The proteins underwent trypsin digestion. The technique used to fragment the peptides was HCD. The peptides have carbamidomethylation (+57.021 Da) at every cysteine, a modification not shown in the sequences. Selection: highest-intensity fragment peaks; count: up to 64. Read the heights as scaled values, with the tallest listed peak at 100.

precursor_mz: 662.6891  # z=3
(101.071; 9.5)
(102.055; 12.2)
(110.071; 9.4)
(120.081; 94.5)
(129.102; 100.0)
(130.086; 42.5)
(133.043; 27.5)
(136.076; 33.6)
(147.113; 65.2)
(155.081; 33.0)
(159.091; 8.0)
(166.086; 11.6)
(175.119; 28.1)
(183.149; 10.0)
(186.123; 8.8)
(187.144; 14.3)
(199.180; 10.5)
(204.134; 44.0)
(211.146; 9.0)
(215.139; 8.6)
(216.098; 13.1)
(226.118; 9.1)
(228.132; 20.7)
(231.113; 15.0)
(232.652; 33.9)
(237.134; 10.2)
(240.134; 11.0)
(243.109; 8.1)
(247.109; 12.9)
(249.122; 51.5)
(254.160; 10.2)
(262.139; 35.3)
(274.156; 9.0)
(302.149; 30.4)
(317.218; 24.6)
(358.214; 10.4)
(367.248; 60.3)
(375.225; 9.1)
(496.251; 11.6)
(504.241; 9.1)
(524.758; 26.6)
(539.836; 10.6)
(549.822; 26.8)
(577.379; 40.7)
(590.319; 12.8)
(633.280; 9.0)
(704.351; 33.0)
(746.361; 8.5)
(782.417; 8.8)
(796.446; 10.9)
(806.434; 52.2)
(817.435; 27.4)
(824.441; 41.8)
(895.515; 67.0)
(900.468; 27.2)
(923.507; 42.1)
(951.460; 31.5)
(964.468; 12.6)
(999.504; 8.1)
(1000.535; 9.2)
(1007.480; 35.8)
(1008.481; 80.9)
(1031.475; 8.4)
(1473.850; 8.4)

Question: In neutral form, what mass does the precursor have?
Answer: With 1.00728 as the proton mass, (m/z − 1.00728) × 3 = 1985.045 Da.

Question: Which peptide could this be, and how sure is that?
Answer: RPIPLCSVVM[+15.9949]INSQLDK
P(correct): 0.99

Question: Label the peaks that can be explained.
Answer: 129.102 is y1-H2O, 895.515 is a8, 147.113 is y1, 367.248 is b3, 806.434 is b14++, 130.086 is y1-NH3, 923.507 is b8, 824.441 is b7, 577.379 is b5, 262.139 is y2, 232.652 is b4++, 704.351 is y6, 175.119 is b3-H2O++, 133.043 is imm. C(cam), 817.435 is y7, 590.319 is y5, 964.468 is y8, 796.446 is a7, 237.134 is b2-NH3, 254.160 is b2, 101.071 is imm. Q, 375.225 is y3

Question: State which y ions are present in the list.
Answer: y1, y2, y3, y5, y6, y7 and y8.

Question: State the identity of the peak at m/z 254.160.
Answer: The m/z 254.160 peak is b2, meaning the first 2 residues (RP), charge 1+.